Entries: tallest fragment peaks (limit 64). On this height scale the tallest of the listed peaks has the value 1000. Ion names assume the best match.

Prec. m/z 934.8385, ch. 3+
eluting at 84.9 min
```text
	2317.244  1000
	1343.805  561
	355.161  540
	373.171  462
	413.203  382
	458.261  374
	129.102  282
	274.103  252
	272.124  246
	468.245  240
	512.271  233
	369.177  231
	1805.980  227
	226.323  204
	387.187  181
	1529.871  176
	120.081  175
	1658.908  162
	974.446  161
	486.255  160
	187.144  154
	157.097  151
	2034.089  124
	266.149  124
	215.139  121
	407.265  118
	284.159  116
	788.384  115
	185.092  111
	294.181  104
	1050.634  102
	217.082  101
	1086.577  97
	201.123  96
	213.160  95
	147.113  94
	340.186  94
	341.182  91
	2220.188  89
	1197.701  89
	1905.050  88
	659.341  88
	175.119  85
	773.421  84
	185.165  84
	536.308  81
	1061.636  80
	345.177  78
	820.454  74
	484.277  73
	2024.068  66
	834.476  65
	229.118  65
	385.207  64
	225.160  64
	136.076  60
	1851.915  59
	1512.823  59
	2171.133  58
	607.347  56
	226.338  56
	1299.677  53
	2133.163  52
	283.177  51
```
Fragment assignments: {"y1 +K": 147.113, "y2 +F": 294.181, "y3 +L": 407.265, "y4 +E": 536.308, "y5 +A": 607.347, "y7 +NL": 834.476, "y9 +KV": 1061.636, "y12 +PGK": 1343.805, "y14 +GE": 1529.871, "y15 +E": 1658.908, "y16 +F": 1805.980, "y17 +V": 1905.050, "y18 +E": 2034.089, "y19 +V": 2133.163, "y20 +S": 2220.188, "y21 +P": 2317.244, "b2 +VG": 157.097, "b3 +D": 272.124, "b4 +T": 373.171, "b5 +I": 486.255, "b4-H2O": 355.161, "b5-H2O": 468.245, "a2": 129.102, "a4": 345.177, "a5": 458.261, "int(PS)": 185.092, "int(TI-CO)": 187.144, "int(VE-CO)": 201.123, "int(TI)": 215.139, "int(DT)": 217.082, "int(VE)": 229.118, "int(PSV-H2O)": 266.149, "int(GDT)": 274.103, "int(PGK)": 283.177, "int(PSV)": 284.159, "int(GDTI)": 387.187, "int(PSVE)": 413.203, "int(PSVEV)": 512.271, "int(PSVEVF)": 659.341, "immonium F": 120.081}
First choice: VGDTIPSVEVFEGEPGKKVNLAELFK
Match probability: 99%
Competing matches: none found
Modifications: none; Error: +3.1 ppm; Cleavages seen: 19 of 25; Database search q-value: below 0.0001; Protein match: Peroxiredoxin-5, mitochondrial (Prdx5, Q9R063); Observed mass: 2801.494 Da; Order taken from the database: V1-G2, G13-E14, P15-K17, K18-V19, N20-L21

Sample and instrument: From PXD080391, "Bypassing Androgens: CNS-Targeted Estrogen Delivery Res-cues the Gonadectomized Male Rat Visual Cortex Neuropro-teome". Origin (species): Rattus norvegicus. Digest: trypsin. Instrument: Orbitrap Exploris 480.